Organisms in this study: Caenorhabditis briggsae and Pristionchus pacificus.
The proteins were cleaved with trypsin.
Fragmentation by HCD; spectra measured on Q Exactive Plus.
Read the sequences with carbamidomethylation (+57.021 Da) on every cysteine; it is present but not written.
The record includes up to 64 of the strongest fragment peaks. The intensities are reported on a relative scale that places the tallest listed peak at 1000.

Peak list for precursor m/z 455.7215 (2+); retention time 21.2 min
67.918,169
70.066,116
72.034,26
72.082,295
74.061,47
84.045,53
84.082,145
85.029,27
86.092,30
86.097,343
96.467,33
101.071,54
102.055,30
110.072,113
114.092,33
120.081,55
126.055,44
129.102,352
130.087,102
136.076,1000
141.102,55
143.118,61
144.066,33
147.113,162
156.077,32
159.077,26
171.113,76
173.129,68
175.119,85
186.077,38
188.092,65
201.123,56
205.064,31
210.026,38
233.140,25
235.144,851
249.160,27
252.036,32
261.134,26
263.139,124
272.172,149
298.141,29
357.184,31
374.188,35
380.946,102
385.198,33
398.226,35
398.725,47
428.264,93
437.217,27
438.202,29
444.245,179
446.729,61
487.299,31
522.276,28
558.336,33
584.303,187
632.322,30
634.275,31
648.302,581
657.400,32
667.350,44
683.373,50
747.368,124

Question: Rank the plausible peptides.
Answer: YVGM[+15.9949]PAEK, probability 0.95

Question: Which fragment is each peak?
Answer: imm P 70.07 | imm V 72.08 | imm E-H2O 84.05 | imm K-NH3 84.08 | imm E 102.06 | y1-H2O 129.10 | y1-NH3 130.09 | imm Y 136.08 | y1 147.11 | GM[+15.9949] internal 205.06 | a2 235.14 | b2 263.14 | PAE internal 298.14 | y7^2 374.19 | y4 444.25 | y6-CH4SO 584.30 | y6 648.30 | y7-CH4SO 683.37 | y7 747.37

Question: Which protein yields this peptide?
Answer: Uncharacterized protein (WBGene00281607, A0A2A6CEI1, Pristionchus pacificus), residues 32 to 39 (shared; other genes: 1).

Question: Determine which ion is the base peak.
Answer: m/z 136.076 represents imm Y, namely the immonium ion of tyrosine.